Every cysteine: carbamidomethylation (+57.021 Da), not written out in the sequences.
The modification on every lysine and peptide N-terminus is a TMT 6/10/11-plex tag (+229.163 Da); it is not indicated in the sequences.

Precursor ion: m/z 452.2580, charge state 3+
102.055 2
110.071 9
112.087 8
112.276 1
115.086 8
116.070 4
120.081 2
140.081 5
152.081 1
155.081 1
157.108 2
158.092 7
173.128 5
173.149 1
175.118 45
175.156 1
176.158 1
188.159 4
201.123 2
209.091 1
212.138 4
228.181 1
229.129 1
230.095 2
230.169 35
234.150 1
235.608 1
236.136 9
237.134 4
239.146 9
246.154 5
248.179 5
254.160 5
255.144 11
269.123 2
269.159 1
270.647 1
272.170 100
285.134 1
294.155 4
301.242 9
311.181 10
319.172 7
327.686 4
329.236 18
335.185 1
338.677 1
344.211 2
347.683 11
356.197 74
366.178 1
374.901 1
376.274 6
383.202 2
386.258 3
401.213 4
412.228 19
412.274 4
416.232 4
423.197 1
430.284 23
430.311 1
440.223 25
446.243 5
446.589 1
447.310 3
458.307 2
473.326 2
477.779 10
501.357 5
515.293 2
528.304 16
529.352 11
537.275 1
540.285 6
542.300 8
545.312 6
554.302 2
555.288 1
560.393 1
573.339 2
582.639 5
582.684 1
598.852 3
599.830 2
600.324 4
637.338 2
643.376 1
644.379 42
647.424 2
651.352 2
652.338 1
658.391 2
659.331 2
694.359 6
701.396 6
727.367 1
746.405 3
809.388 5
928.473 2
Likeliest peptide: VTVDGPREPR
Confidence: 0.99
Close rivals: none close
Modified residues: only the fixed ones; Theoretical neutral mass: 1353.7568 Da; Error: -3.4 ppm; Matched intensity: 72%; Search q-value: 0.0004; Order not fixed by the main ion series: P6-R7
Matched peaks:
272.170,y2
356.197,y6++
175.118,y1
644.379,b4
230.169,whole tag
440.223,internal-GPRE
430.284,b2
329.236,b1
529.352,b3
347.683,y6-NH3++
255.144,y2-NH3
311.181,internal-GPR
477.779,b7++
301.242,a1
542.300,b8++
112.087,imm. R-NH3
158.092,y1-NH3
319.172,y5-NH3++
701.396,b5
540.285,y4-NH3
694.359,y6-NH3
254.160,y2-H2O
501.357,a3
809.388,y7-NH3
173.128,internal-TV-CO
327.686,y5++
401.213,y3
412.274,b2-H2O
102.055,imm. E
201.123,internal-TV
637.338,y5-NH3
383.202,y3-H2O
157.108,y1-H2O
270.647,y4-NH3++
155.081,internal-GP

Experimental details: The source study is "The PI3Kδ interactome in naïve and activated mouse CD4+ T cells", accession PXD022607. The biological material was derived from Mus musculus. The enzyme used for digestion was trypsin. Recorded with HCD fragmentation (instrument: Q Exactive Plus).